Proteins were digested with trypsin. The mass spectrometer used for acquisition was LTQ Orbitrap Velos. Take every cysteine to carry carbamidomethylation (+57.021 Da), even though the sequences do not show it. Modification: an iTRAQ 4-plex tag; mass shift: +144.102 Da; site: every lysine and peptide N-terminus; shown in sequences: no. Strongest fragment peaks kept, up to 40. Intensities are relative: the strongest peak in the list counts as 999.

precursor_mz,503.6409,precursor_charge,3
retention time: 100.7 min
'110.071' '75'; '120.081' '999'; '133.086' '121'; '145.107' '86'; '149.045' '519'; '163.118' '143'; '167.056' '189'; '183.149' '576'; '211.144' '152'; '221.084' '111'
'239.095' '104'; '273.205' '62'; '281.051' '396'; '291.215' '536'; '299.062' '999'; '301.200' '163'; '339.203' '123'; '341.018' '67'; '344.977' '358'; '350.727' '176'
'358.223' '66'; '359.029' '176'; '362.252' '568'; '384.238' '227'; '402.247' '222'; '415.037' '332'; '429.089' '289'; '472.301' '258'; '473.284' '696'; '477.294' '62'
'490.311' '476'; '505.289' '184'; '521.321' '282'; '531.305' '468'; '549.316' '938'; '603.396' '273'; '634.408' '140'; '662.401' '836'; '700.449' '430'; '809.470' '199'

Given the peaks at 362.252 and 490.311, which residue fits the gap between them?
With a residue mass of 128.059, glutamine (Q) matches the gap of 128.059.

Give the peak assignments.
imm. F (120.081) | b4 (549.316) | b5 (662.401) | y3-NH3 (473.284) | int PI-CO (183.149) | y2 (362.252) | y1 (291.215) | y3 (490.311) | b4-H2O (531.305) | y5 (700.449) | a4 (521.321) | y4 (603.396) | y3-H2O (472.301) | b3-H2O (384.238) | b3 (402.247) | b6 (809.470) | y5²⁺ (350.727) | b2 (301.200) | int PI (211.144) | a5 (634.408) | int PIQ (339.203) | a2 (273.205)

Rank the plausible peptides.
GVTFLFPIQAK
Match probability: 0.99

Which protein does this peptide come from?
Nucleolar RNA helicase 2 (DDX21, Q9NR30), residues 205 to 215.

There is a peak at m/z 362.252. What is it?
You are looking at y2 at m/z 362.252, which corresponds to the last 2 residues (AK), charge 1+.